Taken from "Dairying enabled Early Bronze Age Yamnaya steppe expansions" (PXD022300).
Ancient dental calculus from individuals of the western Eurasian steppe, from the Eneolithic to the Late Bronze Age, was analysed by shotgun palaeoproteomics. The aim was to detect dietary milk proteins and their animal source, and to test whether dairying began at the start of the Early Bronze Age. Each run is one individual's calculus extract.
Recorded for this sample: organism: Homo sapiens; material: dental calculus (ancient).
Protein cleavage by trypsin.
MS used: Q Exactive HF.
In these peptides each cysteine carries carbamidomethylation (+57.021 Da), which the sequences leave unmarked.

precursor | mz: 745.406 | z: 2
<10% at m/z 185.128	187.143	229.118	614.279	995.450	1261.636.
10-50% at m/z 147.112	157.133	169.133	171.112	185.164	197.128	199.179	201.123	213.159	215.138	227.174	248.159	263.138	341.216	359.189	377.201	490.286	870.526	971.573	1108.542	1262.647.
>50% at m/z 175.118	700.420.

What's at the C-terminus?
Lysine, written K.

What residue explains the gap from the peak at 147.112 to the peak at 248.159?
The distance between the peaks is 101.047, which fits the residue mass of threonine (T), 101.048.

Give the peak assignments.
y1 +K (147.112), y2 +T (248.159), y3 +E (377.201), y4 +I (490.286), y6 +PI (700.420), y8 +GL (870.526), y9 +T (971.573), b2 +LG (171.112), y3-H2O (359.189), int(II-CO) (199.179), int(II) (227.174)

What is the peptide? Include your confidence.
LGGGSM[Oxidation]TGLPIIETK
Assignment confidence: 0.90